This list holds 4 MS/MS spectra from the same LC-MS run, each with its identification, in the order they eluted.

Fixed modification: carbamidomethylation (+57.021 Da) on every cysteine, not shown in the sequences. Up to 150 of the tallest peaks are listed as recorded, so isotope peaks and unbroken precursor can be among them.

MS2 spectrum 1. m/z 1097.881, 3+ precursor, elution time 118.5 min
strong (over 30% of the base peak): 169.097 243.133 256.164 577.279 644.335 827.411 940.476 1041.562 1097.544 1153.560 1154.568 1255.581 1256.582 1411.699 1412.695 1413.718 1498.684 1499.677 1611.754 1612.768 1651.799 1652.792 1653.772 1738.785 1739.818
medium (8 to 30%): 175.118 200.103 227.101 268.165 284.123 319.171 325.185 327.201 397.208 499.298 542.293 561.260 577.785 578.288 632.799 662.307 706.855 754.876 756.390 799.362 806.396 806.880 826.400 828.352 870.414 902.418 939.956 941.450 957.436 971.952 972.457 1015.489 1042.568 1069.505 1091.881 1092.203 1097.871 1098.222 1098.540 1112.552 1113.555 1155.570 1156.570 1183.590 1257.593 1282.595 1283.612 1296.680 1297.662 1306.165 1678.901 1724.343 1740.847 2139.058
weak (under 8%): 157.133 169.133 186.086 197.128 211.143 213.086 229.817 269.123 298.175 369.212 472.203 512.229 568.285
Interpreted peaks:
y1 +R	175.12
y5	561.26
y6 +T	662.31
y7 +H	799.36
y8 +A	870.41
y9 +S	957.44
y11 +PV	1153.56
y11²⁺	577.28
y12 +E	1282.60
y14 +SE	1498.68
y15 +L	1611.75
y15²⁺	806.40
y18²⁺ +PAV	939.96
b6	756.39
b7 +A	827.41
b10 +LGD	1112.55
b11 +A	1183.59
b12 +L	1296.68
b13 +D	1411.70
b14²⁺ +P	754.88
y11-H2O²⁺	568.29
y12-H2O²⁺	632.80
b2-NH3	269.12
b25-NH3²⁺	1306.17
PAV internal	268.17
DPA internal	284.12
ALDP internal	397.21
y11²⁺ M+1	577.79
y11²⁺ M+2	578.29
b10 M+1	1113.56
y11 M+1	1154.57
y11 M+2	1155.57
y11 M+3	1156.57
b13 M+1	1412.70
y14 M+1	1499.68
y15 M+1	1612.77
Leading candidate: EREVLEALGDALDPAVLSEEPVSAHTSSPDR picked at isotope +2 (confidence 0.99)

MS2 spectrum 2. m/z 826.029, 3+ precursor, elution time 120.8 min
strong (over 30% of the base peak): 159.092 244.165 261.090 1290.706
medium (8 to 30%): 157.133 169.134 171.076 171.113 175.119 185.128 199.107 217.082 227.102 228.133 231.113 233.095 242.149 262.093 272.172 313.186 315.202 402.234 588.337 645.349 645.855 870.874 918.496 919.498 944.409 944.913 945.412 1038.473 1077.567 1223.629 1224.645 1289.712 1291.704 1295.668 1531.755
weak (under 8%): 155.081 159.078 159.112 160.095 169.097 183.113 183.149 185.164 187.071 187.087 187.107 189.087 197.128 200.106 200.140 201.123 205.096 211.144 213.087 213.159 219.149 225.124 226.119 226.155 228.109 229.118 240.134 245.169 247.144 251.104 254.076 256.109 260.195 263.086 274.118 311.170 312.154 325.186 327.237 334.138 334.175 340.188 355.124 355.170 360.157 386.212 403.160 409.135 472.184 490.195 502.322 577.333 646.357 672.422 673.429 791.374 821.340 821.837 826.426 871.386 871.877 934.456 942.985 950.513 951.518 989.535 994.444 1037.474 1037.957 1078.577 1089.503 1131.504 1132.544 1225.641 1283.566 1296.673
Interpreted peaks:
y2 +PK	244.17
y3 +A	315.20
y4 +S	402.23
y6 +SV	588.34
y8 +CW	934.46
y11 +PTE[+21.9819]	1283.57
y14²⁺ +EDN	821.34
y15²⁺ +V	870.87
y16²⁺ +F	944.41
y18²⁺ +SV	1037.47
b2 +TD	217.08
b3 +W	403.16
b4 +S	490.20
y2-H2O	226.16
y5-H2O²⁺	242.15
b4-H2O	472.18
a2	189.09
SVF internal	334.18
immonium W	159.09
immonium W M+1	160.10
y2 M+1	245.17
y14²⁺ M+1	821.84
y16²⁺ M+1	944.91
y16²⁺ M+2	945.41
Leading candidate: TDWSVFVEDNPTECWSVSAPK + a sodium ion in place of a proton (+21.982 Da) (site open) (confidence 0.90)

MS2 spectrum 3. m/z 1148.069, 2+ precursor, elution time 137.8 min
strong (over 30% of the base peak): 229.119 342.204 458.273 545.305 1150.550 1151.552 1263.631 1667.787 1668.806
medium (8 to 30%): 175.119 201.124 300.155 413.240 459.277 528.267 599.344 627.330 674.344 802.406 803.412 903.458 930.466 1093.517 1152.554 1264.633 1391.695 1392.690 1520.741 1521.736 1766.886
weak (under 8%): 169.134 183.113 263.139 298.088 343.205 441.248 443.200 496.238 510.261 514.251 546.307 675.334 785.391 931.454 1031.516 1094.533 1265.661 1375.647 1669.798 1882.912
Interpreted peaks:
y1 +R	175.12
y4 +PSV	458.27
y5 +S	545.31
y6 +E	674.34
y7 +Q	802.41
y8 +Q	930.47
y9 +Y	1093.52
y10 +G	1150.55
y11 +I	1263.63
y12 +Q	1391.70
y13 +E	1520.74
y14 +F	1667.79
y15 +V	1766.89
b2 +DL	229.12
b3 +L	342.20
b4 +A	413.24
b5 +D	528.27
b6 +V	627.33
b8 +FE	903.46
b9 +Q	1031.52
y4-NH3	441.25
b5-H2O	510.26
a2	201.12
a6	599.34
LAD internal	300.16
b3 M+1	343.21
y4 M+1	459.28
y5 M+1	546.31
y7 M+1	803.41
y10 M+1	1151.55
y10 M+2	1152.55
y11 M+1	1264.63
y12 M+1	1392.69
y13 M+1	1521.74
Leading candidate: DLLADVFEQIGYQQESPSVR picked at isotope +1 (confidence 0.99)

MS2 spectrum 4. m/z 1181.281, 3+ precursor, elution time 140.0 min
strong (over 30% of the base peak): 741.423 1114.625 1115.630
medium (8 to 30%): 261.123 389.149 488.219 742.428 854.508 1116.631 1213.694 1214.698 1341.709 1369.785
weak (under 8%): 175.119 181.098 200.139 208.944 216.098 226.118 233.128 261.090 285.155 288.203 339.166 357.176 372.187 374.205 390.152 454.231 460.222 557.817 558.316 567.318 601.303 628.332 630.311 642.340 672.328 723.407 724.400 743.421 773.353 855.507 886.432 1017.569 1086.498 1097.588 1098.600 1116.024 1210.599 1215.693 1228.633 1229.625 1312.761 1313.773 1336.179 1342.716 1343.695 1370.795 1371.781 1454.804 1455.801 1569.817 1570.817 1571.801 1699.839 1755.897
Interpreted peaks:
y1 +R	175.12
y2 +L	288.20
y6	741.42
y7 +L	854.51
y8 +Y	1017.57
y9 +P	1114.63
y9²⁺	557.82
y10 +V	1213.69
y11 +V	1312.76
y12 +G	1369.79
b2 +ME	261.09
b3 +Q	389.15
b4 +V	488.22
b5 +L	601.30
b7 +GD	773.35
b8 +I	886.43
b11 +DKV	1228.63
b12 +I	1341.71
b13 +L	1454.80
b14 +D	1569.82
b16 +GE	1755.90
y6-H2O	723.41
y6-NH3	724.40
a4	460.22
SQ internal	216.10
PY-CO internal	233.13
PY internal	261.12
QGV internal	285.16
EQV-H2O internal	339.17
EQV internal	357.18
SQGV internal	372.19
PYL internal	374.21
PLNE internal	454.23
PLNEL internal	567.32
b3 M+1	390.15
y9²⁺ M+1	558.32
y6 M+1	742.43
y7 M+1	855.51
y9 M+1	1115.63
y9 M+2	1116.63
y10 M+1	1214.70
y10 M+2	1215.69
b11 M+1	1229.63
y11 M+1	1313.77
b12 M+1	1342.72
y12 M+1	1370.80
b13 M+1	1455.80
b14 M+1	1570.82
Leading candidate: MEQVLGDIDKVILDGEGSGSQGVVPYLPLNELR picked at isotope +1 (confidence 0.85) / MEQVLGDIDKVILDSDGAGSQGVVPYLPLNELR picked at isotope +1 (confidence 0.10)
More than one sequence is compatible with the scan.

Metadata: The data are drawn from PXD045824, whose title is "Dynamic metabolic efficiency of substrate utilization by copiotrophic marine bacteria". The study covers Alteromonas macleodii and Ruegeria pomeroyi DSS-3. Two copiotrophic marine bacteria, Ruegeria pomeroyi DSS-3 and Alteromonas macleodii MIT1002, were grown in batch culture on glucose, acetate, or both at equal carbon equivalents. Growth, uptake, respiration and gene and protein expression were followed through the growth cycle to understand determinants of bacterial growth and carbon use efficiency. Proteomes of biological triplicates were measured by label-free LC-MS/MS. Sample conditions: strain: DSS-3; material: cells; medium: acetate. Digest: trypsin. The instrument was Orbitrap Fusion.